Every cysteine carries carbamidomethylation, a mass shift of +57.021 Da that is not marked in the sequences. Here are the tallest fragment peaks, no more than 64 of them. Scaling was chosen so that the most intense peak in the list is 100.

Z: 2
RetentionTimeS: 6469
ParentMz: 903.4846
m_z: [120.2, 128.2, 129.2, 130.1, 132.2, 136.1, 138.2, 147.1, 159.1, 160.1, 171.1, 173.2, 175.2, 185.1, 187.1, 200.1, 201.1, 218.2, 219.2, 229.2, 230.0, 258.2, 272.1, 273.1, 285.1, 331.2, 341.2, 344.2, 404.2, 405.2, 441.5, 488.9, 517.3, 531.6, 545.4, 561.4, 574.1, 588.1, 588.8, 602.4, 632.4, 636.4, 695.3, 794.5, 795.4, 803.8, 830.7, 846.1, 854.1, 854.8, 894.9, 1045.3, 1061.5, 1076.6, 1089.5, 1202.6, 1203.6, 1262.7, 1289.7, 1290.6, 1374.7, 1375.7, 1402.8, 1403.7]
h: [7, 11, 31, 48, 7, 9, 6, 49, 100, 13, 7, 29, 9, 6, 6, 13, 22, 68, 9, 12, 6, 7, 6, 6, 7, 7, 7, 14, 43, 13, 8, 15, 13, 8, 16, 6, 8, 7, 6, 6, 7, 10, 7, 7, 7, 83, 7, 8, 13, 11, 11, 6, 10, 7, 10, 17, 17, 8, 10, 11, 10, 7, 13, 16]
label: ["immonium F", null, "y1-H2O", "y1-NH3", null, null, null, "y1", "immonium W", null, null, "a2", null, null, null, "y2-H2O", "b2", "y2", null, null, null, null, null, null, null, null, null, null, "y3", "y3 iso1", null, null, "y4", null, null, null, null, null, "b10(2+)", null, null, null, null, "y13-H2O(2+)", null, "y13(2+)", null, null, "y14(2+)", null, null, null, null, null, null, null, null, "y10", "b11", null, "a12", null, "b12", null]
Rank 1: VTPMDFLRDTLLWAK
Chance of being right: 0.99
PTMs: none
Formula: C84H132N20O22S
Share of listed intensity explained: 60%
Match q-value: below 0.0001
Organism: Mycolicibacterium smegmatis

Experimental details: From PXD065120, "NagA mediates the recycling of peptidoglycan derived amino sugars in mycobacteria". Biological source: Mycolicibacterium smegmatis. Whole-cell proteomics of Mycobacterium smegmatis wild type and a nagA deletion mutant grown in 7H9 medium to mid-exponential phase. The study asks how loss of the GlcNAc-6-P deacetylase NagA changes cell wall related protein abundance. The sample: material: whole cells; medium: Middlebrook 7H9; time: mid-exponential phase (OD600 0.8); genotype: nagA deletion mutant. The proteins underwent trypsin digestion. Mass spectrometer: Orbitrap Fusion. Fragments were measured at unit resolution, so match them within 0.5 m/z.